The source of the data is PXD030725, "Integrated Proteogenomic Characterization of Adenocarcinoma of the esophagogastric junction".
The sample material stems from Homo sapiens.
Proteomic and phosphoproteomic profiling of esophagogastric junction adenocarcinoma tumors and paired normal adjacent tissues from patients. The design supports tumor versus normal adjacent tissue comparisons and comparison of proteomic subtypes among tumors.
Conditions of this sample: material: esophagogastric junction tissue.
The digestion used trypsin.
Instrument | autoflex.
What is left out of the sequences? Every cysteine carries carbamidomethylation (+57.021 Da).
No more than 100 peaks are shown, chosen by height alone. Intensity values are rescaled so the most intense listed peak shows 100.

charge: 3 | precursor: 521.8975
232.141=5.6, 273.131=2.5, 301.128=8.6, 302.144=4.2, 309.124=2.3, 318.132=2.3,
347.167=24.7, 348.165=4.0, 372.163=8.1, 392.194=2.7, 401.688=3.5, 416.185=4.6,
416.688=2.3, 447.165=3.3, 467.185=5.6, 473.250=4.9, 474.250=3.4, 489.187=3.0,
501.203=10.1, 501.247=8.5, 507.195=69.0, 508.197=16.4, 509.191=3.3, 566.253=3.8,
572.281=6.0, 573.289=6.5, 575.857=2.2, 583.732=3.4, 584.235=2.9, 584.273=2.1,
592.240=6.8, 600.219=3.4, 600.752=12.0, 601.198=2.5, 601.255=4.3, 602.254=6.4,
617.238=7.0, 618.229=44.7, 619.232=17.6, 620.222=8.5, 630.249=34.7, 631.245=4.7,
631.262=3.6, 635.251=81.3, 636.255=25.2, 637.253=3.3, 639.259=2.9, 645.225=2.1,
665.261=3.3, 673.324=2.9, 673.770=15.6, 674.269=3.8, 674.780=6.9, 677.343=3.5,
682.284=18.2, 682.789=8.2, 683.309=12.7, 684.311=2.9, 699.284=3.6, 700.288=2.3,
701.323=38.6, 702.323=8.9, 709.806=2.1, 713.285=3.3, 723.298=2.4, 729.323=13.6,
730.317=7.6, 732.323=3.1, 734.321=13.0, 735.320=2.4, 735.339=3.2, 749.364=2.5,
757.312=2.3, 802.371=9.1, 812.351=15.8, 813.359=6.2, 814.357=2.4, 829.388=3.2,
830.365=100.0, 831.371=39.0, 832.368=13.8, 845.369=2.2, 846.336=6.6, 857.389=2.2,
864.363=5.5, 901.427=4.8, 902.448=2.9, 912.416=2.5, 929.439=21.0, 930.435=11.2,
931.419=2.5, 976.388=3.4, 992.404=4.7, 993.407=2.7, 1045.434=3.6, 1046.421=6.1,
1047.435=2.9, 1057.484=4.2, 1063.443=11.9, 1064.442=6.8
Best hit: TVYHAEEVQCDGR
Certainty: near certain
Also possible: n/a
Modifications: only the fixed ones
Calculated mass: 1562.6784 Da
Precursor mass error: -4.9 ppm
Intensity explained: 79%
Backbone bonds with an ion: 10 of 12
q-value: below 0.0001
Organism: Homo sapiens
Precursor neutral mass: 1562.671 Da
Order not fixed by the main ion series: T1-V2, G12-R13
Labelled peaks: 232.14 = y2+, 347.17 = y3+, 507.20 = y4+, 635.25 = y5+, 318.13 = y5++, 734.32 = y6+, 992.40 = y8+, 1063.44 = y9+, 600.75 = y10++, 682.28 = y11++, 501.25 = b4+, 572.28 = b5+, 701.32 = b6+, 830.37 = b7+, 929.44 = b8+, 1057.48 = b9+, 489.19 = y4-H2O+, 617.24 = y5-H2O+, 618.23 = y5-NH3+, 309.12 = y5-H2O++, 845.37 = y7-H2O+, 846.34 = y7-NH3+, 1045.43 = y9-H2O+, 1046.42 = y9-NH3+, 592.24 = y10-NH3++, 673.77 = y11-NH3++, 723.30 = y12-NH3++, 683.31 = b6-H2O+, 812.35 = b7-H2O+, 473.25 = a4+, 673.32 = a6+, 802.37 = a7+, 273.13 = int YH-CO, 301.13 = int YH, 372.16 = int YHA, 467.19 = int HAEE, 501.20 = int YHAE, 508.20 = y4+ isotope, 601.26 = y10++ isotope, 619.23 = y5-NH3+ isotope, 636.26 = y5+ isotope, 637.25 = y5+ 2nd isotope, 674.27 = y11-NH3++ isotope, 682.79 = y11++ isotope, 684.31 = b6-H2O+ isotope, 702.32 = b6+ isotope, 735.32 = y6+ isotope, 813.36 = b7-H2O+ isotope, 814.36 = b7-H2O+ 2nd isotope, 831.37 = b7+ isotope, 832.37 = b7+ 2nd isotope, 930.44 = b8+ isotope, 993.41 = y8+ isotope, 1064.44 = y9+ isotope